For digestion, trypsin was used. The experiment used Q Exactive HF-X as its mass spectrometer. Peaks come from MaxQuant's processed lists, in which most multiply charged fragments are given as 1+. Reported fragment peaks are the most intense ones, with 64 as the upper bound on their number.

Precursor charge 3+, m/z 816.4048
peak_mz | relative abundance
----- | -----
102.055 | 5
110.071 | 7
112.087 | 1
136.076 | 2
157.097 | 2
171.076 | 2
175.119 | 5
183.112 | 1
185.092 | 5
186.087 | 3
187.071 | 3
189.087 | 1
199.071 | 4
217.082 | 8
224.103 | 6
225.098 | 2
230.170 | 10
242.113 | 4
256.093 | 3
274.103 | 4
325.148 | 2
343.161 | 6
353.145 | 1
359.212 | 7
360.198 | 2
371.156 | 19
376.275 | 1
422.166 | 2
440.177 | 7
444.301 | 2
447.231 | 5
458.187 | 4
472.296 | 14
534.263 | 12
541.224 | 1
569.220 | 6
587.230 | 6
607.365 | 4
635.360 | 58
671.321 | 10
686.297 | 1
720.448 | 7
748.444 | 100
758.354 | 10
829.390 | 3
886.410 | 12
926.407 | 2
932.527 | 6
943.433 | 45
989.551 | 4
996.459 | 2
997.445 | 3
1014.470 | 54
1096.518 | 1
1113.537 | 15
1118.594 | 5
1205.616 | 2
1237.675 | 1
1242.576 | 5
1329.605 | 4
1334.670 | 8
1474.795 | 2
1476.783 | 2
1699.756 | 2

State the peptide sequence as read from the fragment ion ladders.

Taking the precursor at m/z 816.4048 with its charge of 3+, we get a neutral mass of 2446.193 Da.

From a start of water plus a proton (19.018), the y ions read from the C-terminal end:
y1 175.119: +156.101 = R
y3 360.198: +185.079 = a gap consistent with A + N, or G + Q
y4 447.231: +87.033 = S
y5 534.263: +87.032 = S
y6 671.321: +137.058 = H
y7 758.354: +87.033 = S
y8 829.390: +71.036 = A
y9 886.410: +57.020 = G
y10 943.433: +57.023 = G
y11 1014.470: +71.037 = A
y12 1113.537: +99.067 = V
y13 1242.576: +129.039 = E
y14 1329.605: +87.029 = S
y(n) 1699.756: +370.151 = residues left unassigned
MH+ exceeds the last y ion by 747.44, corresponding to residues left unassigned

Here is the b series, read from the N-terminus and starting from a proton (1.007):
b1 359.212: +358.205 = E with the terminal +229.16
b2 472.296: +113.084 = L/I
b3 635.360: +163.064 = Y
b4 748.444: +113.084 = L/I
b6 932.527: +184.083 = a gap consistent with P + S
b7 989.551: +57.024 = G
b8 1118.594: +129.043 = E
b9 1205.616: +87.022 = S
b10 1334.670: +129.054 = E

Putting the steps together: [TMT6plex]-ELYL{184.083}GESEVAGGASHSS{185.079}R. This is not a full sequence. L is written for L/I.

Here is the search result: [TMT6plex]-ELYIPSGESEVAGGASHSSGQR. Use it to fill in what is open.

PS accounts for the 184.083 gap (calc. 184.085).
GQ accounts for the 185.079 gap (calc. 185.080).
Calculated mass 2446.193 Da; observed 2446.193 Da.

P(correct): 0.99
Interpreted peaks: b4 748.444; b3 635.360; y11 1014.470; y10 943.433; internal-PSGE 371.156; y12 1113.537; b2 472.296; y5 534.263; y9 886.410; y7 758.354; whole tag 230.170; y6 671.321; b10 1334.670; internal-ES 217.082; a4 720.448; H immonium 110.071; b1 359.212; internal-PSG-H2O 224.103; b6 932.527; internal-PSGESE 587.230; b8 1118.594; y1 175.119; internal-PS 185.092; E immonium 102.055; y4 447.231; y13 1242.576; b7 989.551; a3 607.365; internal-PSGES 458.187; internal-SGE 274.103; internal-ES-H2O 199.071; internal-PSG 242.113; y14 1329.605; y8 829.390; internal-SGE-H2O 256.093; y11-NH3 997.445; internal-GQ 186.087; internal-GE 187.071; y3 360.198; Y immonium 136.076; y10-NH3 926.407; internal-PS-CO 157.097; b9 1205.616; y18 1699.756; internal-SH 225.098; y11-H2O 996.459; a2 444.301; R-NH3 immonium 112.087; internal-ES-CO 189.087; y12-NH3 1096.518